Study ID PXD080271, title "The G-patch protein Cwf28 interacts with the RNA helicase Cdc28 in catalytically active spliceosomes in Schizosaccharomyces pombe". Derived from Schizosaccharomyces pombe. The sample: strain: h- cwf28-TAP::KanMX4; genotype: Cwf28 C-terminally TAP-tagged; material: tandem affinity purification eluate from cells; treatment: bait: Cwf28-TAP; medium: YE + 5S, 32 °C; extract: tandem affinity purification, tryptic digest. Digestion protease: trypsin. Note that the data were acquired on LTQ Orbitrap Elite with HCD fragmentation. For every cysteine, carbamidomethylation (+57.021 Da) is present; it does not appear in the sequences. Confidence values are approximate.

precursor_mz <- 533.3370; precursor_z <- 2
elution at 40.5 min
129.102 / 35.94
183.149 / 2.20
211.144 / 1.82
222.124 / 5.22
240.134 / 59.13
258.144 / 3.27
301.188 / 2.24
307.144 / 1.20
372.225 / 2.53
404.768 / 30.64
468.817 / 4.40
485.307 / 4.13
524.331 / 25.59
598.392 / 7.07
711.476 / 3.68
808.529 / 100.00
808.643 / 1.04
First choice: EKPILLAGPK, probability 99%
Formula: C50H88N12O13
Error: +0.1 ppm
Explained intensity: 97%
From protein: Probable pyruvate decarboxylase Pdc101 (pdc101, Q92345)
Organism: Schizosaccharomyces pombe
Measured neutral mass: 1064.659 Da
Stretches of unproven order: G8-K10
Peak annotations:
129.102 / 35.94 y_1-H2O
183.149 / 2.20 internal-PI-CO
211.144 / 1.82 internal-PI
222.124 / 5.22 unassigned
240.134 / 59.13 b_2-H2O
258.144 / 3.27 b_2
301.188 / 2.24 y_3
307.144 / 1.20 unassigned
372.225 / 2.53 y_4
404.768 / 30.64 y_8²⁺
468.817 / 4.40 y_9²⁺
485.307 / 4.13 y_5
524.331 / 25.59 precursor-H2O²⁺
598.392 / 7.07 y_6
711.476 / 3.68 y_7
808.529 / 100.00 y_8
808.643 / 1.04 unassigned